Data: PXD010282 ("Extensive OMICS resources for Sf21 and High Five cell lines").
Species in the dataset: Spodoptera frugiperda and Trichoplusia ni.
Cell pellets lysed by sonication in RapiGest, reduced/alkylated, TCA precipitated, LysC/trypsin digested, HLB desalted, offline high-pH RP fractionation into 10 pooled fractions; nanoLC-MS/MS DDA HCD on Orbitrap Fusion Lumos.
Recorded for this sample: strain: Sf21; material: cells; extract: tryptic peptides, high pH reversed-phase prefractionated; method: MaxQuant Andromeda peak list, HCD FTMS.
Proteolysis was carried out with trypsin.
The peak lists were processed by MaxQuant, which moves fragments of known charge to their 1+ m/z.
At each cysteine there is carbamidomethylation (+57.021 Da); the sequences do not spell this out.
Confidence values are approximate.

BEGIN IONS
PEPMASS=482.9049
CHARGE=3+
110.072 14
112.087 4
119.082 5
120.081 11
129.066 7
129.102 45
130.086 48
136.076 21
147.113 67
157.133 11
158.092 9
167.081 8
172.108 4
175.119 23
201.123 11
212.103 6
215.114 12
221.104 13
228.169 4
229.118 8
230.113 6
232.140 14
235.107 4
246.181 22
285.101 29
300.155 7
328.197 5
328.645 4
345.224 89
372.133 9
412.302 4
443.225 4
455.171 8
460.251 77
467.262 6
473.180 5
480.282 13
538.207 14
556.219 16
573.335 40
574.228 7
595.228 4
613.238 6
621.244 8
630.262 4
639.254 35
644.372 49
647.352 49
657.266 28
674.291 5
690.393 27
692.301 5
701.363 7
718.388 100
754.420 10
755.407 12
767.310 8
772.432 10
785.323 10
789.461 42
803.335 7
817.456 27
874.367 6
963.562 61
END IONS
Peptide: M(+15.99)HSTTTQAIDIGR (prob. 99%)
PTMs: oxidation on M1 | Precursor neutral mass: 1445.693 Da | Order not fixed by the main ion series: M1-H2
Fragment ions:
  345.224 y3
  460.251 y4
  644.372 y6
  573.335 y5
  285.101 b2
  657.266 b6-H2O
  175.119 y1
  556.219 b5-H2O
  110.072 imm H
  232.140 y2
  221.104 b2-CH4SO
  755.407 y7-NH3
  215.114 y2-NH3
  785.323 b7-H2O
  772.432 y7
  754.420 y7-H2O
  158.092 y1-NH3
  372.133 b3
  455.171 b4-H2O
  300.155 internal AID
  574.228 b5
  803.335 b7
  874.367 b8
  473.180 b4
  328.197 y3-NH3
  112.087 imm R-NH3
  443.225 y4-NH3